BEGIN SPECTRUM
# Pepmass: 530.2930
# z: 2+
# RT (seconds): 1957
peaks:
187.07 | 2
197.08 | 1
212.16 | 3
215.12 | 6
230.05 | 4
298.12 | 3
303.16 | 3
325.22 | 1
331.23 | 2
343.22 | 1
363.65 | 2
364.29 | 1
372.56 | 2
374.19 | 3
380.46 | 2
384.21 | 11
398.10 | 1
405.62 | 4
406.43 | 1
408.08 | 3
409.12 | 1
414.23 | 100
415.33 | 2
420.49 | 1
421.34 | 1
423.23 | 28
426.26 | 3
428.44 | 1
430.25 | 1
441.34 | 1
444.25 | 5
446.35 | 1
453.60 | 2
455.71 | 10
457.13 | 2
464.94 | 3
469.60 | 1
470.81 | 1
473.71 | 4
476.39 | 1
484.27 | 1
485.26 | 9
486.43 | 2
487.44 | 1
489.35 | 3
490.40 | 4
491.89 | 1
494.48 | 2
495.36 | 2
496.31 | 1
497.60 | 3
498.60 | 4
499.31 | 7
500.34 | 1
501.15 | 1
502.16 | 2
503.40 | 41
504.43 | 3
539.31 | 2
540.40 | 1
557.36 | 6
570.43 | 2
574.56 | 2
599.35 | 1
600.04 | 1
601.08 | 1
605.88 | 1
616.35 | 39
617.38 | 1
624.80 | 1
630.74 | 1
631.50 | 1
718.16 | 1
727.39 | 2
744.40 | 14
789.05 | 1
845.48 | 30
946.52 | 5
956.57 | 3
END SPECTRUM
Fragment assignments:
ion	m/z
a2	187.07
b2	215.12
b3-H2O	298.12
y3	303.16
y4	374.19
y8-H2O++	414.23
y8++	423.23
b4-H2O	426.26
b4	444.25
y9++	473.71
y5-H2O	485.26
y5-H2O M+1	486.43
y5	503.40
y5 M+1	504.43
b5-H2O	539.31
b5	557.36
y6	616.35
y6 M+1	617.38
y7	744.40
y8	845.48
y9	946.52
Top hit: ITTQIT(fo)AGAR
Probability correct: 0.90
Mods: formylation on T6; Chemical formula: C44H78N14O16; Matched intensity: 71%; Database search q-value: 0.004

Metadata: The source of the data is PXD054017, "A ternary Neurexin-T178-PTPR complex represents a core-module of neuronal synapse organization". Organisms in this study: Mus musculus and Rattus norvegicus. Experimental condition: material: brain membrane fraction; treatment: affinity purification with anti-NXPH3; method: Orbitrap Elite, CID top10. Proteins were cut into peptides with trypsin. Fragment ions were generated by CID. Fragment m/z values are accurate only to about 0.5.